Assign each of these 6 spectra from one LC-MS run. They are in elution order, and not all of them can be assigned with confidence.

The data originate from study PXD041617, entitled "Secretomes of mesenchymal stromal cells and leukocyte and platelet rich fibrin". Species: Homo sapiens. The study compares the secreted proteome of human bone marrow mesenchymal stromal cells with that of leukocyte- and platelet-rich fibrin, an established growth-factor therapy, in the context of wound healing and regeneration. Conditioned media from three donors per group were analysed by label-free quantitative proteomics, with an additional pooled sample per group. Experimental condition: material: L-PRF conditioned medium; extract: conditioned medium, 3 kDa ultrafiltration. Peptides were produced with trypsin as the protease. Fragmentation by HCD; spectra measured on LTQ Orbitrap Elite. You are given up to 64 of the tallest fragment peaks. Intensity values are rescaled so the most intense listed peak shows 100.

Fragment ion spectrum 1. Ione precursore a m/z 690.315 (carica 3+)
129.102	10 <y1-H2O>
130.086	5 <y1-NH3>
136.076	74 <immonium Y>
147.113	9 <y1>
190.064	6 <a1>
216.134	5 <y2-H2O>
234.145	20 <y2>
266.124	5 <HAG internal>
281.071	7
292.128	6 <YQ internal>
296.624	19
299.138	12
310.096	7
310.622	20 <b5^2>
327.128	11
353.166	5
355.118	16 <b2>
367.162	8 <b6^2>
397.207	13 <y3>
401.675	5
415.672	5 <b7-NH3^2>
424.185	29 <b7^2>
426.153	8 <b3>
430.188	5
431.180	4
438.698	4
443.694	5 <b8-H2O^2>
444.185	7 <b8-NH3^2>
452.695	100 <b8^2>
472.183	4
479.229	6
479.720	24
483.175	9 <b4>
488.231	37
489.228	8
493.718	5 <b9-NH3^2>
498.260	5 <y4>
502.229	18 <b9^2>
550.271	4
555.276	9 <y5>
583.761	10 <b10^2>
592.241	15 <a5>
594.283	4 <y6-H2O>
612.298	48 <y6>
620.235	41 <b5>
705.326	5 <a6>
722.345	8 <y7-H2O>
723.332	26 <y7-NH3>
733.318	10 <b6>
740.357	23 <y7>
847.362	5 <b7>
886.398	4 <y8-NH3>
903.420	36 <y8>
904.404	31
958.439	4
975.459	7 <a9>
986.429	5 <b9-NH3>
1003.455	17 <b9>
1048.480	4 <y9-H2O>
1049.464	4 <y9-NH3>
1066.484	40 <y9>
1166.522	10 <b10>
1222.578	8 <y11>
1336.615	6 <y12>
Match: [Carbamidomethyl]-C[Carbamidomethyl]HAGHLNGVYYQGGTYSK (confidence 40%) / C[Carbamidomethyl]H[Carbamidomethyl]AGHLNGVYYQGGTYSK (confidence 35%) / none of these (confidence 25%)

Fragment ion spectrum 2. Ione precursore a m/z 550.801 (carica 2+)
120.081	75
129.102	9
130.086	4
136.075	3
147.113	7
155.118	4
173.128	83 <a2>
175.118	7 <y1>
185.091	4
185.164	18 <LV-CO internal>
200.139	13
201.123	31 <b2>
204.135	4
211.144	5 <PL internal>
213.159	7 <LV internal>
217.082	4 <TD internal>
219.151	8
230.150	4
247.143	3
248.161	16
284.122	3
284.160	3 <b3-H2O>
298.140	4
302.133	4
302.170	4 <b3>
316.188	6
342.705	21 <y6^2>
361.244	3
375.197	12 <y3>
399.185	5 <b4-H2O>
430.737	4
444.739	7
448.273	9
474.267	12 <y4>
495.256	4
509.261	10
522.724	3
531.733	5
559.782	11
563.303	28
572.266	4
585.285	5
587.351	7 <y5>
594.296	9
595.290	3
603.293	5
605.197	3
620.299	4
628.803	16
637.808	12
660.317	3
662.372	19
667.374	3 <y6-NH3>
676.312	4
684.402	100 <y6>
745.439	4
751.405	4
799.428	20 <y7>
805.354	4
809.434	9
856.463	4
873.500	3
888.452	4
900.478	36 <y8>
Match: SLTDPLVAER (confidence 99%)
Formula: C47H81N13O17 | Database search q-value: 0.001 | Cleavage: one end was not made by the enzyme

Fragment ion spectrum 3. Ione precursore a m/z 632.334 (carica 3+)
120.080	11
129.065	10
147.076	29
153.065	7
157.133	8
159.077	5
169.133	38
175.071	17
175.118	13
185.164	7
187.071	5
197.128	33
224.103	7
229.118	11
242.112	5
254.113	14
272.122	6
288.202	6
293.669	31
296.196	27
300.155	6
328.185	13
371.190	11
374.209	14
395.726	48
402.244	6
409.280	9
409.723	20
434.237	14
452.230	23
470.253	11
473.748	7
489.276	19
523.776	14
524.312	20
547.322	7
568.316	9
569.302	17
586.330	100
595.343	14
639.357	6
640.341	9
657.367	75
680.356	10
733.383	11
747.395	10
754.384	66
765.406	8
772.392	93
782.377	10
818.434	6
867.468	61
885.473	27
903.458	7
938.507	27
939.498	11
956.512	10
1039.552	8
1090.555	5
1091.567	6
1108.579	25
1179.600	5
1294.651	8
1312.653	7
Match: not identified

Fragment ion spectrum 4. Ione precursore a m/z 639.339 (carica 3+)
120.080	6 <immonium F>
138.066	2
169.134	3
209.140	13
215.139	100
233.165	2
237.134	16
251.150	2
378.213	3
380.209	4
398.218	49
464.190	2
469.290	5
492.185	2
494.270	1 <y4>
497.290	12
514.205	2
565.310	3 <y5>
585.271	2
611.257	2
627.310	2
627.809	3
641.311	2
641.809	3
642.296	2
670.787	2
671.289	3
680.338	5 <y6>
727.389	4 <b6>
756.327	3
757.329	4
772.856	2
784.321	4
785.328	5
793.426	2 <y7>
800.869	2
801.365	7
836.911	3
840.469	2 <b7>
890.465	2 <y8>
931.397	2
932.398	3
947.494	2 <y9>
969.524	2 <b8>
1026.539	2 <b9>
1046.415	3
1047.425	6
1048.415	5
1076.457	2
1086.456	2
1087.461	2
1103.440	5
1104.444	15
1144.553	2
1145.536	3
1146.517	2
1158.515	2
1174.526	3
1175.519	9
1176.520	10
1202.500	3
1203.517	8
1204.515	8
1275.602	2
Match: IRDVWGIEGPIDAAFTR (confidence 90%)
Formula: C87H134N24O25 | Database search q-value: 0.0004 | Cleavage: one end was not made by the enzyme

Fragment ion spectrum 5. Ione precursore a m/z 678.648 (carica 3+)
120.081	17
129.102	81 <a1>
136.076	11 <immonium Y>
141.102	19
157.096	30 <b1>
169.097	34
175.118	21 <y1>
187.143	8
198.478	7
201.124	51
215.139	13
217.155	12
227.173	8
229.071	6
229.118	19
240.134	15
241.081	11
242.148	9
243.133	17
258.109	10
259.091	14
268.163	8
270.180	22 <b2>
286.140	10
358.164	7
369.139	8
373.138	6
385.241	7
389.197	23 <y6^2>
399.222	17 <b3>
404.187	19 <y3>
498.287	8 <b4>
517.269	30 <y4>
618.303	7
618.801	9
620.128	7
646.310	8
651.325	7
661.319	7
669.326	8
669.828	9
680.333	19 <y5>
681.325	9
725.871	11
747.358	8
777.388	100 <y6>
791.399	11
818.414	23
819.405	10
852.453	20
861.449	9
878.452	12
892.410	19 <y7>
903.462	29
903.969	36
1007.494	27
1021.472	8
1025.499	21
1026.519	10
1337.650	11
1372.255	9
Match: [Carbamyl]-IIEVEEEQEDPYLNDR (confidence 90%)
Formula: C86H132N22O35 | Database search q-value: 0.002

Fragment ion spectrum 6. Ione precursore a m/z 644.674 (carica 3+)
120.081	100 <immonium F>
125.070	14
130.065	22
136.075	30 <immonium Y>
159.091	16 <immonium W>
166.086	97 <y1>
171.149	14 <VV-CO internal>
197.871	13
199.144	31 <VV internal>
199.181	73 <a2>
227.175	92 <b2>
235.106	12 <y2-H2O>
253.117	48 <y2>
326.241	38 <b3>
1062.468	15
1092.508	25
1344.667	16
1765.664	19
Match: LLVVYPWTQRFFESF (confidence 90%)
Formula: C97H134N20O22 | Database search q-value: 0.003 | Cleavage: one end was not made by the enzyme